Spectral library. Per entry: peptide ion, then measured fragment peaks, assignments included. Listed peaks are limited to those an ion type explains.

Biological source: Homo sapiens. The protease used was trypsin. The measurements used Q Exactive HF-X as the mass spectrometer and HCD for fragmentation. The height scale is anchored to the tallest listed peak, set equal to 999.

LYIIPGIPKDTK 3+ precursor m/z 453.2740
129.102	344	y1-H2O
130.086	132	y1-NH3
136.075	999	imm Y
143.117	241	internal GI-CO
147.112	242	y1
155.081	162	internal PG
171.112	130	internal GI
199.180	505	internal II-CO
226.153	81	internal PK
227.175	130	internal II
230.148	56	y2-H2O
248.160	307	y2
249.159	760	a2
268.164	93	internal IPG
277.154	436	b2
341.182	72	internal PKD
390.237	56	b3
419.243	55	y8-H2O(2+)
428.250	460	y8(2+)
484.788	53	y9(2+)
588.335	326	y5
608.340	140	internal PGIPKD
758.435	59	y7
855.489	400	y8
Estimated confidence: high

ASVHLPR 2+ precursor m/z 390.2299
70.066	520	imm P
72.082	335	imm V
86.097	999	imm L/I
110.072	229	imm H
112.087	185	imm R-NH3
158.092	152	y1-NH3
175.119	419	y1
261.661	351	y4(2+)
272.171	105	y2
354.711	97	y6(2+)
381.222	102	parent-H2O(2+)
381.717	230	parent-NH3(2+)
385.256	93	y3
522.317	119	y4
Estimated confidence: fairly high

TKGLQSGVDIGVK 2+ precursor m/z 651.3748
101.071	48	imm Q
129.102	999	y1-H2O
130.086	89	y1-NH3
143.118	91	internal GL-CO
147.112	227	y1
171.112	46	internal GL
212.138	69	b2-H2O
229.117	30	internal DI
230.149	243	b2
246.180	37	y2
287.170	48	b3
299.171	26	b6-H2O(2+)
303.204	111	y3
372.258	34	a4
400.252	48	b4
416.287	243	y4
531.309	45	y5
600.855	82	y12(2+)
687.399	51	y7
774.437	134	y8
885.466	77	y9-NH3
886.466	99	b9
902.496	91	y9
1015.576	46	y10
1056.558	37	b11
1072.600	373	y11
Estimated confidence: high

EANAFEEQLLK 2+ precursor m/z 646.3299
101.071	315	imm Q
102.055	373	a1
120.081	880	imm F
129.102	999	y1-H2O
130.086	255	y1-NH3
147.112	563	y1
173.092	257	a2
183.075	168	b2-H2O
201.086	192	b2
260.195	130	y2
297.118	544	b3-H2O
315.127	173	b3
368.154	190	b4-H2O
630.384	268	y5
759.424	263	y6
906.492	345	y7
977.523	145	y8
Estimated confidence: high

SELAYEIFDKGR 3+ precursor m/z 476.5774
120.081	752	imm F
136.075	877	imm Y
175.119	293	y1
189.087	999	a2
217.082	789	b2
360.235	332	y3
432.734	168	y7(2+)
514.263	270	y8(2+)
549.783	274	y9(2+)
606.328	156	y10(2+)
622.333	454	y5
735.410	324	y6
864.455	269	y7
Estimated confidence: high